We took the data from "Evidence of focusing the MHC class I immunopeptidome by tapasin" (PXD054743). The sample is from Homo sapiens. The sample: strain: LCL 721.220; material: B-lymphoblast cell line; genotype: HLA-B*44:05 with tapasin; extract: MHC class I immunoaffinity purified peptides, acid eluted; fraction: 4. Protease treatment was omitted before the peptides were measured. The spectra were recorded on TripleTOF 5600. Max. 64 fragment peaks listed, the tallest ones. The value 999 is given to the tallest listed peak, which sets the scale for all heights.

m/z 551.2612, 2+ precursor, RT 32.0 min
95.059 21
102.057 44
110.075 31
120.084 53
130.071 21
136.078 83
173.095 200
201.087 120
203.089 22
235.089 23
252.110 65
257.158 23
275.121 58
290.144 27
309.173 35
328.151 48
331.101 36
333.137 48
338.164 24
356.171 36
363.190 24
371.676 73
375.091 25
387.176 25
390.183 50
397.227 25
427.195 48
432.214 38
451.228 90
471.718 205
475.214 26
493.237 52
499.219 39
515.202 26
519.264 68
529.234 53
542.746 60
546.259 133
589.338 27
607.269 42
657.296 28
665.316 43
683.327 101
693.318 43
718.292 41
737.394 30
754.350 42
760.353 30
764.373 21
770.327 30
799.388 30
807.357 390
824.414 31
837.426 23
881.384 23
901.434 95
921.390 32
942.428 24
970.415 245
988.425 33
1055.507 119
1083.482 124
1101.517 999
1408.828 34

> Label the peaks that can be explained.
136.08 imm Y; 173.10 a2+; 201.09 b2+; 356.17 internal FAH; 451.23 y7++; 529.23 y4-NH3+; 542.75 precursor-NH3++; 546.26 y4+; 665.32 a6+; 683.33 y5+; 693.32 b6+; 754.35 y6+; 807.36 b7+; 901.43 y7+; 942.43 a8+; 970.42 b8+; 1101.52 precursor+

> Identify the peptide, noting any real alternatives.
AEFAHHNYL, probability 99%

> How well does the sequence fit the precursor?
Error +3.5 ppm vs. calculated m/z 551.2592.

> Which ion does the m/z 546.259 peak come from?
Peak at m/z 546.259, assigned y4+: the last 4 residues (HNYL), charge 1+.